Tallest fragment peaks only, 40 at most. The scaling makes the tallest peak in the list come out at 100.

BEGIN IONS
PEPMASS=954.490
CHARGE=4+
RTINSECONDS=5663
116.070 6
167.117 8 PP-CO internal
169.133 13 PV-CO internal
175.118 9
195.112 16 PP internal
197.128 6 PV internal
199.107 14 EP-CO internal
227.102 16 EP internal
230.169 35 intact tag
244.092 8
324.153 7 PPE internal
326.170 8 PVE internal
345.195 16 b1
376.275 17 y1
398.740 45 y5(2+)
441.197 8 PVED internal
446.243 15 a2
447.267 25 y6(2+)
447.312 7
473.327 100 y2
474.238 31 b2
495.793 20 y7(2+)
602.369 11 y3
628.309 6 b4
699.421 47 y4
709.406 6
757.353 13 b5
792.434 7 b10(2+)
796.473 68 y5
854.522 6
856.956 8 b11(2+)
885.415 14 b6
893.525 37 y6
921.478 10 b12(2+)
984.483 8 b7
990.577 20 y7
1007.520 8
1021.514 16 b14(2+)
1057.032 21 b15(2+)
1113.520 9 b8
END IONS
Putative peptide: (+229.16)-DEPGEQVELK(+229.16)EEAEAPVEDGSQPPPPEPK(+229.16) (0.99)
Chemical formula: C158[13C]12H267N36[15N]3O59 | Protein: Hypoxia up-regulated protein 1 (HYOU1, Q9Y4L1) | Position in protein: 614-642 | Organism: Homo sapiens | Neutral mass: 3813.931 Da

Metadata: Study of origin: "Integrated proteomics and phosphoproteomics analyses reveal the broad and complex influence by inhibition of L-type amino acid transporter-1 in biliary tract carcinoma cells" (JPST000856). The material is from Homo sapiens. Experimental condition: strain: KKU-100; material: biliary tract cancer cells; extract: whole proteome. Proteins were digested with trypsin. Acquisition instrument: Q Exactive.